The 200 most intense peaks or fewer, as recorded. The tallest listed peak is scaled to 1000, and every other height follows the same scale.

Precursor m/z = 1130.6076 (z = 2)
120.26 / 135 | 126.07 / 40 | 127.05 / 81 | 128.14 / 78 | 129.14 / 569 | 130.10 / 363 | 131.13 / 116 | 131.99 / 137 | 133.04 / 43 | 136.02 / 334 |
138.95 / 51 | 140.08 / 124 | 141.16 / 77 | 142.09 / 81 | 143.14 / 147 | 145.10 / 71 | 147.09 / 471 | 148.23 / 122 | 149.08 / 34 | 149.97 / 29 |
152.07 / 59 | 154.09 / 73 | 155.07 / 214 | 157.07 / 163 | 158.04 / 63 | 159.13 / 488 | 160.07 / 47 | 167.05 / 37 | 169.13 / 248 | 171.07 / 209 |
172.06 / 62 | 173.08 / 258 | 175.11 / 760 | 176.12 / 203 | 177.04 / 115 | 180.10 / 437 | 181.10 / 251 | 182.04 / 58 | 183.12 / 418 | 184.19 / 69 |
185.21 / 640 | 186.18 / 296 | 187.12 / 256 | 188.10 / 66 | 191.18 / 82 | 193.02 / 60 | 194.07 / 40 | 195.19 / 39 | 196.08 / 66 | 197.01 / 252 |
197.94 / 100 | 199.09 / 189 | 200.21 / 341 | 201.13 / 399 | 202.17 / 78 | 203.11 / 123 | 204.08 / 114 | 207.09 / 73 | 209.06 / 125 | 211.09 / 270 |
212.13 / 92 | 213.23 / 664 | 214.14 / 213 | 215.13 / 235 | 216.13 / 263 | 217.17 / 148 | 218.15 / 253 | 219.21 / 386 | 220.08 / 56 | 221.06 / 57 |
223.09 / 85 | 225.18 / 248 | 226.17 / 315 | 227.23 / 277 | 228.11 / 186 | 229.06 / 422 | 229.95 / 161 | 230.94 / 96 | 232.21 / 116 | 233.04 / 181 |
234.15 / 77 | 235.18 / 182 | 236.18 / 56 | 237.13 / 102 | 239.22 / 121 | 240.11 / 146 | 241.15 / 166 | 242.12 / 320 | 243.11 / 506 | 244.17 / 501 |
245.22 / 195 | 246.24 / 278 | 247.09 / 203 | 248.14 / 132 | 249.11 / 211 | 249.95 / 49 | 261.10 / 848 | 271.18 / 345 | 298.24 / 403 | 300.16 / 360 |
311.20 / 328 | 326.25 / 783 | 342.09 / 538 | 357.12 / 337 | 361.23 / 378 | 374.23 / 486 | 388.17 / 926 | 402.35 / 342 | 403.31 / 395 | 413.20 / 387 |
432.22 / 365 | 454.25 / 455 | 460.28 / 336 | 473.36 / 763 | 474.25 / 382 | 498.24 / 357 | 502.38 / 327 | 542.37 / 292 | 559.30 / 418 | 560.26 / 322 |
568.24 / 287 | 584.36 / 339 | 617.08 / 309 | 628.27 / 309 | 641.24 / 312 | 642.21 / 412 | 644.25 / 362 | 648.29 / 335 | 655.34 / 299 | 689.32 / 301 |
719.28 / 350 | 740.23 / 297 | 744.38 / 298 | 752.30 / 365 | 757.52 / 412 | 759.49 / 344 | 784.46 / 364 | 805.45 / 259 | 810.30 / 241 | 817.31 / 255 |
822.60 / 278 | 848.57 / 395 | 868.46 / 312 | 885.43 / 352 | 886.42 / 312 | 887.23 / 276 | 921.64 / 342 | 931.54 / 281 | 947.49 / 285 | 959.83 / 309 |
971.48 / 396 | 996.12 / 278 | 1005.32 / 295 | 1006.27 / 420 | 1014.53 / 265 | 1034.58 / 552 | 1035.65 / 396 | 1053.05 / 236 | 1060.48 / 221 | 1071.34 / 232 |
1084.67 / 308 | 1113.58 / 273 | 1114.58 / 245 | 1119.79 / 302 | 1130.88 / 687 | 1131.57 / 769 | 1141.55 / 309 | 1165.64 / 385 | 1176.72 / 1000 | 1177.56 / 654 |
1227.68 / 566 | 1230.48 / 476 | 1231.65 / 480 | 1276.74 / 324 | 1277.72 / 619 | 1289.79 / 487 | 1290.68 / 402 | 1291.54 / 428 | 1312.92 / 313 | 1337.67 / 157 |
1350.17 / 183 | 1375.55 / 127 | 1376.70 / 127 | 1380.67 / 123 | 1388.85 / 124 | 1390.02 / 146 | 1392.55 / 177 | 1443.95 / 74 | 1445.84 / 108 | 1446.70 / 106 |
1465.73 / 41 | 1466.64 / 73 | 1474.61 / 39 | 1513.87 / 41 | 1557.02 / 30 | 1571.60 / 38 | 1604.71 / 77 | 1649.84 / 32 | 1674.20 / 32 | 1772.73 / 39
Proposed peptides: {"VILM(+15.99)LGNQVELWEAM(+15.99)LGIAK": "firm, 99%"}
Modifications: oxidation on M4 and oxidation on M15 | Backbone bonds with an ion: 13 of 19 | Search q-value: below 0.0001 | Species: Mycolicibacterium smegmatis | Observed mass: 2259.201 Da
Peaks accounted for: 388.17 y4+, 326.25 b3+, 473.36 b4+, 213.23 b2+, 185.21 a2+, 129.14 y1-H2O+, 1034.58 y9+, 159.13 imm W, 147.09 y1+, 757.52 b7+, 298.24 a3+, 1035.65 y9+ iso1, 848.57 y8+, 885.43 b8+, 200.21 y2-H2O+, 648.29 y6+, 1276.74 y11+, 868.46 b8-NH3+, 1113.58 b10+, 218.15 y2+, 1513.87 a13+

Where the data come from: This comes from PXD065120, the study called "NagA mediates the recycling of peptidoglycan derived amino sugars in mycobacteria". Derived from Mycolicibacterium smegmatis. Experimental condition: material: whole cells; medium: Middlebrook 7H9; time: mid-exponential phase (OD600 0.8); genotype: nagA deletion mutant. The protease used was trypsin. Instrument | Orbitrap Fusion. Fragments were measured at unit resolution, so match them within 0.5 m/z.